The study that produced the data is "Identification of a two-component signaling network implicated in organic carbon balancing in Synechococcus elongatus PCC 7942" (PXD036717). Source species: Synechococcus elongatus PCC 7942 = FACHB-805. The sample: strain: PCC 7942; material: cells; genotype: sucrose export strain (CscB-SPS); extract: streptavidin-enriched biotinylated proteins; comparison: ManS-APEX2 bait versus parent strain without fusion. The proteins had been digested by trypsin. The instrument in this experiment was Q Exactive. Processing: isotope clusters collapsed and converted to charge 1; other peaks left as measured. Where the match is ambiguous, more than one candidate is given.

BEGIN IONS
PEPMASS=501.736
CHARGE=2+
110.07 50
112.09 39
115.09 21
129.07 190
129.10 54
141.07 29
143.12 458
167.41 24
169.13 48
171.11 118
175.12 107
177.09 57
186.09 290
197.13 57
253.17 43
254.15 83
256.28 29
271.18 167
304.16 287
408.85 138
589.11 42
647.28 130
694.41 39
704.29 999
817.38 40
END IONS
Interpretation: GAGIGGGNDER (prob. 50%); else GAGLGGGNDER (prob. 50%)
Leucine and isoleucine cannot be told apart here.
Annotated peaks, assuming the first: 112.09 = imm R-NH3 | 129.07 = b2 | 143.12 = int(GI-CO) | 171.11 = int(GI) | 175.12 = y1 | 186.09 = b3 | 304.16 = y2 | 647.28 = y6 | 704.29 = y7 | 817.38 = y8